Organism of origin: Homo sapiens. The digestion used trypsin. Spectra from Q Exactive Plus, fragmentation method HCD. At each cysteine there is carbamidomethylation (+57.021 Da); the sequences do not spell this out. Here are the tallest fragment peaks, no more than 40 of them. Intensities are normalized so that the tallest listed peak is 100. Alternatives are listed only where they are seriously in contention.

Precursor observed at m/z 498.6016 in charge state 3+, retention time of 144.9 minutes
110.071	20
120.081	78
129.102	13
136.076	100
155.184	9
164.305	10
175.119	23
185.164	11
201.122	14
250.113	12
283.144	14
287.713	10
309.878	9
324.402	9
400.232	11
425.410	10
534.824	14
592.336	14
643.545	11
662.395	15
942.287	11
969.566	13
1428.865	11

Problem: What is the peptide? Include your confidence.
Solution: YFDVGLHNFLIR
ID confidence: 99%

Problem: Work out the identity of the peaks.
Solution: {"175.12": "y1+", "662.40": "y5+", "400.23": "y6++", "969.57": "y8+", "534.82": "y9++", "592.34": "y10++", "283.14": "a2+", "110.07": "Imm-H", "120.08": "Imm-F", "136.08": "Imm-Y"}

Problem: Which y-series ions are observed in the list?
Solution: y1, y5, y6, y8, y9 and y10.

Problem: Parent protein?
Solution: Protein-cysteine N-palmitoyltransferase HHAT (HHAT, Q5VTY9), residues 337 to 348.

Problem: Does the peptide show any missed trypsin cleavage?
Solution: Missed sites: 0.